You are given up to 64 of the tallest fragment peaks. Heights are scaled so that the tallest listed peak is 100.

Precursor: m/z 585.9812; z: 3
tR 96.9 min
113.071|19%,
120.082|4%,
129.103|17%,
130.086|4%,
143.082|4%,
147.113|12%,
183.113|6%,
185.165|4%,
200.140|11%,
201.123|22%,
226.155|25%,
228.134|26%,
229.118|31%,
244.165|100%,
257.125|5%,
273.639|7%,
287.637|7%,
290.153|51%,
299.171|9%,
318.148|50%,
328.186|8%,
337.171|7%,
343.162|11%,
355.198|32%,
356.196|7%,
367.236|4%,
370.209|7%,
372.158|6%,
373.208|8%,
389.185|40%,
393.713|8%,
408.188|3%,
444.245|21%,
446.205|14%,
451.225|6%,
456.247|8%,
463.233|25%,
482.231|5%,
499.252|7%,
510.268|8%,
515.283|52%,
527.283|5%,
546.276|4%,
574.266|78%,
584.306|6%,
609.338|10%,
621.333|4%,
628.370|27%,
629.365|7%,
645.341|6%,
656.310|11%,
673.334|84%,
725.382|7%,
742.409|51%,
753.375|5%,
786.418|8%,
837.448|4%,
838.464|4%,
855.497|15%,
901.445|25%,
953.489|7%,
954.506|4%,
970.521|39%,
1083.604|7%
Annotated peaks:
y1	147.113
y2	244.165
y3	373.208
y4	444.245
y5	515.283
y6	628.370
y7	742.409
y8	855.497
y9	970.521
y10	1083.604
b2	318.148
b3	389.185
b4	446.205
b5	574.266
b6	673.334
b7	786.418
b8	901.445
y1-H2O	129.103
y1-NH3	130.086
y2-H2O	226.155
y3-H2O	355.198
y7-NH3	725.382
y8-NH3	838.464
y9-NH3	953.489
b5-CH4SO	510.268
b6-CH4SO	609.338
b6-NH3	656.310
b8-CH4SO	837.448
a2	290.153
a6	645.341
internal-AA	143.082
internal-QV-CO	200.140
internal-LD-CO	201.123
internal-QV	228.134
internal-LD	229.118
internal-AGQ	257.125
internal-NLA	299.171
internal-VLD	328.186
internal-DIN	343.162
internal-IAGQ	370.209
internal-QVLD	456.247
Match: [Carbamidomethyl]-M[Oxidation]IAGQVLDINLAAEPK
Match confidence: 0.65
Alternatives: none close
Observed mass: 1754.922 Da

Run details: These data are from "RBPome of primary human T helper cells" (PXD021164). Sample organism: Homo sapiens. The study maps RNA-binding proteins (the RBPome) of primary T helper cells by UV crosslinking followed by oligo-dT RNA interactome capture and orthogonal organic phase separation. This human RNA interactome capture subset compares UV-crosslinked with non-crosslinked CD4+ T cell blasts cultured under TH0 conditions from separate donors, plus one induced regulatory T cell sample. Sample conditions: material: CD4+ T helper cells (TH0 culture); treatment: UV crosslinking; extract: oligo-dT RNA interactome capture eluate, RNase treated. Peptides were generated by digestion with trypsin. Setup: Q Exactive HF, HCD.